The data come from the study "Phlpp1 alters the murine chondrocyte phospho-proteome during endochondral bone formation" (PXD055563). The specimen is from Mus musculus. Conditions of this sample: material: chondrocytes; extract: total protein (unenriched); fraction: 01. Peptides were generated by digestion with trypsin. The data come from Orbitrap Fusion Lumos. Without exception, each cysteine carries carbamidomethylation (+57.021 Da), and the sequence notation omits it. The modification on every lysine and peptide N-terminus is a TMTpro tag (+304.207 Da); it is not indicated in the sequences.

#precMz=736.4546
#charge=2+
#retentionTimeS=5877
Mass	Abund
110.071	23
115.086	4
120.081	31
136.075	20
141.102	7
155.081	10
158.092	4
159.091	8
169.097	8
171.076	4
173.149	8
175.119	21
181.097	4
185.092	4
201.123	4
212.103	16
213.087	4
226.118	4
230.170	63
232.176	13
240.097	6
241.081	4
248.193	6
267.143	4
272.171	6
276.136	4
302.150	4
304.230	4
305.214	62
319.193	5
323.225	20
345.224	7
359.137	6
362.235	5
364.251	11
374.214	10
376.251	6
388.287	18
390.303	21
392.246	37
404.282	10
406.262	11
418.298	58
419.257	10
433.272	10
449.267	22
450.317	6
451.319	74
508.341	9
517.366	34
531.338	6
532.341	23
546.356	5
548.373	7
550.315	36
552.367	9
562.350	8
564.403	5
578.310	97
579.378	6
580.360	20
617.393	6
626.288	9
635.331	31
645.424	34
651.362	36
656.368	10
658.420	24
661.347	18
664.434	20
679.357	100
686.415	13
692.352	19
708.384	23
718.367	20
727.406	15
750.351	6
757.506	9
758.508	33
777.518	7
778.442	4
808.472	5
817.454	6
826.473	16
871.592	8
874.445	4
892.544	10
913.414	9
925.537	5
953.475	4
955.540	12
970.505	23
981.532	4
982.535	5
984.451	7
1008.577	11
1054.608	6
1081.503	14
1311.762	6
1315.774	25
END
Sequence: LVFLDEK
Posterior probability: 0.45
Close rivals: LVFIDEK (0.45)
Precursor neutral mass: 1470.895 Da
Marked peaks, assuming the first:
* 120.081 = Imm-F
* 305.214 = intact tag
* 390.303 = a1
* 418.298 = b1
* 451.319 = y1
* 517.366 = b2
* 562.350 = y2-H2O
* 580.360 = y2
* 664.434 = b3
* 777.518 = b4
* 808.472 = y4
* 892.544 = b5
* 955.540 = y5
* 1054.608 = y6